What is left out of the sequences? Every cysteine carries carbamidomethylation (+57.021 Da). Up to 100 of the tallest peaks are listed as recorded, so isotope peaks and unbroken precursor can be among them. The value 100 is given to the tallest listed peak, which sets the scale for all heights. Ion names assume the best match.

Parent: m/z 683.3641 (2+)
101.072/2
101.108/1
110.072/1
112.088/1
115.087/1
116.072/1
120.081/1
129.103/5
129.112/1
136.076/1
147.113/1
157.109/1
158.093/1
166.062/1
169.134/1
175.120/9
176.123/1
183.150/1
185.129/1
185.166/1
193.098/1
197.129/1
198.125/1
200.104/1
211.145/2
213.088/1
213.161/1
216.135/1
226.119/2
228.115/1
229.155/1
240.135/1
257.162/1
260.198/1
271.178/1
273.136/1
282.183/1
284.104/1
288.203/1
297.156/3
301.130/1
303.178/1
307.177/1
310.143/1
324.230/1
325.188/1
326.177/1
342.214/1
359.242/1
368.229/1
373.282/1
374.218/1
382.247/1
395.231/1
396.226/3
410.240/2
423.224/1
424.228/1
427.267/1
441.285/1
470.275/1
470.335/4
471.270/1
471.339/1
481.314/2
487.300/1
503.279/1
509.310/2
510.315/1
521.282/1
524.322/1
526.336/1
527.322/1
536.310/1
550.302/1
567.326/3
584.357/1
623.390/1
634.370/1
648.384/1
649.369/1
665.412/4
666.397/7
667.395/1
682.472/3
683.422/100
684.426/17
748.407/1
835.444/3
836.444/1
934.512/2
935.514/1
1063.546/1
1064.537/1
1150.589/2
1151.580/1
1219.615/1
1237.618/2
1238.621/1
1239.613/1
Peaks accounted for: y1 +R 175.120 | y3 +GA 303.178 | y4 +A 374.218 | y5 +F 521.282 | y6 +I 634.370 | y7 +N 748.407 | y8 +S 835.444 | y9 +V 934.512 | y11 +SE 1150.589 | y12 +S 1237.618 | b2 +KS 216.135 | b8^2+ 423.224 | b10 +FA 1063.546 | y1-H2O 157.109 | y1-NH3 158.093 | y12-H2O 1219.615 | b2-H2O 198.125 | a1 101.108 | internal AGA 200.104 | R-NH3 immonium 112.088 | F immonium 120.081 | y1 isotope 176.123 | y8 isotope 836.444 | y9 isotope 935.514 | y12 isotope 1238.621
Assignment: KSSEVSNIFAGAR
Conf.: 0.90
PTMs: none
Formula: C58H96N18O20
Precursor mass error: +6.5 ppm
Bond coverage: 10 of 12
From protein: Short chain oxidoreductase (NCU10572, V5ILT5)
Residues: 25-37
Species: Neurospora crassa
Residues whose order the peaks leave open: S3-E4, G11-A12

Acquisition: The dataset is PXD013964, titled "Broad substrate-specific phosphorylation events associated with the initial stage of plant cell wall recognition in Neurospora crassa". Sample: Neurospora crassa. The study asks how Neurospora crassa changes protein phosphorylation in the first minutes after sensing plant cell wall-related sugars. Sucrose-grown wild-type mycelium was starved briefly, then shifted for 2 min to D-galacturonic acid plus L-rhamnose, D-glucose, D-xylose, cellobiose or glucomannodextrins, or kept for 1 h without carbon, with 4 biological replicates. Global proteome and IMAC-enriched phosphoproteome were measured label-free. Experimental condition: strain: FGSC 2489; genotype: wild type; medium: Vogel's salts, pre-grown on 2% sucrose; treatment: D-xylose; dose: 2 mM; time: 2 minute. Digested with trypsin. The instrument in this experiment was Q Exactive.